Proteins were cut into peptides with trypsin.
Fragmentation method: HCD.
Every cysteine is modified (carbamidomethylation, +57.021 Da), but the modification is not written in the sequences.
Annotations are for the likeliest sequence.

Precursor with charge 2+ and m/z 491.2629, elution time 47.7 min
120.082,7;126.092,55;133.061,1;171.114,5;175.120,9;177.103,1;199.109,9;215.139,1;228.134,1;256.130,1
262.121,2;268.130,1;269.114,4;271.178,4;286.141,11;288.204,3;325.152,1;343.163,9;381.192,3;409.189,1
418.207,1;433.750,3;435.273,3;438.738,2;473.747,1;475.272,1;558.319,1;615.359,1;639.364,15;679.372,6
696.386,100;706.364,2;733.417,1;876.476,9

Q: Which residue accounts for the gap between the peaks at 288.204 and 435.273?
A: Observed difference: 147.069. Matching residue: phenylalanine (F). Residue mass: 147.068.

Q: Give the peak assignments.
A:
696.386: y(6)
639.364: y(5)
286.141: b(2)
175.120: y(1)
343.163: b(3)
120.082: immonium F
271.178: y(2)-NH3
269.114: b(2)-NH3
435.273: y(3)
288.204: y(2)
262.121: internal-GFG
268.130: b(2)-H2O
325.152: b(3)-H2O
409.189: internal-GFGF
475.272: y(4)-NH3

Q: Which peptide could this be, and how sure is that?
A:
* [+42.0106]-DKGFGFIR (confidence 99%)